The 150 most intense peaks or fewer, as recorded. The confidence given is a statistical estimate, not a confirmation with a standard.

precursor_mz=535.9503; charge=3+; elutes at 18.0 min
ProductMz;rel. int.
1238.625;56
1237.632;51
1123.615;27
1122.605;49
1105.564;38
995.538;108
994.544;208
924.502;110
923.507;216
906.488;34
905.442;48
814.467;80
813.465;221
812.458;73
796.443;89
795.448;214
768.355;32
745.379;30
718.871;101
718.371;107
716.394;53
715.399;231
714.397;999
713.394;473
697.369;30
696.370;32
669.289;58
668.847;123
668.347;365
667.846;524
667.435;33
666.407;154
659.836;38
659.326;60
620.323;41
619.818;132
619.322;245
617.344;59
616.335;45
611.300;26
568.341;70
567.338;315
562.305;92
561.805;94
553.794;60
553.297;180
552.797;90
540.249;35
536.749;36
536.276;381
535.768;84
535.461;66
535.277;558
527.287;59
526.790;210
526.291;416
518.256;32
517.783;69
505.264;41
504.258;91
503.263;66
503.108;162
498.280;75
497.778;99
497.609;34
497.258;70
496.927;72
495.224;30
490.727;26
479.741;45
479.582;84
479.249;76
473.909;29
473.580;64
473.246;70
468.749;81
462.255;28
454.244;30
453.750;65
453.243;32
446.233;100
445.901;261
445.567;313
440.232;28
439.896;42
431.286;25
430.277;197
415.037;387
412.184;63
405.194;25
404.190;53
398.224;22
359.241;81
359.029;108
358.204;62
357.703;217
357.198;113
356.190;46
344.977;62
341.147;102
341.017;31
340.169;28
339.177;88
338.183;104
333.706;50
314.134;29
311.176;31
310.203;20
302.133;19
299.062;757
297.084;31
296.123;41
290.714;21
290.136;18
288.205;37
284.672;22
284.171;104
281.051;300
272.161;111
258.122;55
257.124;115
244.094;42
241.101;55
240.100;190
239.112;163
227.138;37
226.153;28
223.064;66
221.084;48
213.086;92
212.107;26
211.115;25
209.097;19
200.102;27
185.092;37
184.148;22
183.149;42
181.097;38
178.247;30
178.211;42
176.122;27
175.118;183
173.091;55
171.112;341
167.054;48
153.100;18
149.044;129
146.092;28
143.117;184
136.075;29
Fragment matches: 175.12 y1 +R, 288.21 y2 +L, 359.24 y3 +A, 430.28 y4 +A, 567.34 y5 +H, 284.17 y5 2+, 666.41 y6 +V, 333.71 y6 2+, 795.45 y7 +E, 398.22 y7 2+, 923.51 y8 +Q, 462.26 y8 2+, 994.54 y9 +A, 497.78 y9 2+, 1122.61 y10 +Q, 561.81 y10 2+, 1237.63 y11 +D, 619.32 y11 2+, 667.85 y12 2+ +P, 445.57 y12 3+, 718.37 y13 2+ +T, 479.25 y13 3+, 171.11 b2 +VA, 272.16 b3 +T, 906.49 y8-NH3, 453.75 y8-NH3 2+, 1105.56 y10-NH3, 552.80 y10-H2O 2+, 553.30 y10-NH3 2+, 659.33 y12-NH3 2+, 745.38 y14-NH3 2+, 153.10 b2-H2O, 143.12 a2, 296.12 internal TPD-H2O, 314.13 internal TPD, 341.15 internal PDQ, 412.18 internal PDQA, 669.29 internal PDQAQE, 176.12 y1 isotope, 284.67 y5 2+ isotope, 445.90 y12 3+ isotope, 446.23 y12 3+ 2nd isotope, 479.58 y13 3+ isotope, 498.28 y9 2+ isotope, 553.79 y10-NH3 2+ isotope, 562.31 y10 2+ isotope, 568.34 y5 isotope, 619.82 y11 2+ isotope, 620.32 y11 2+ 2nd isotope, 668.35 y12 2+ isotope, 668.85 y12 2+ 2nd isotope, 718.87 y13 2+ isotope, 924.50 y8 isotope, 1123.62 y10 isotope, 1238.63 y11 isotope
Best candidate: VATPDQAQEVHAALR (very strong)
Calculated mass: 1604.8271 Da
Mass error: +1.2 ppm

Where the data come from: Sample species: Pyropia haitanensis. Conditions of this sample: material: thalli; treatment: desiccation to 5% relative water content. Proteolysis: trypsin. Acquisition details: instrument Orbitrap Fusion Lumos, fragmentation HCD.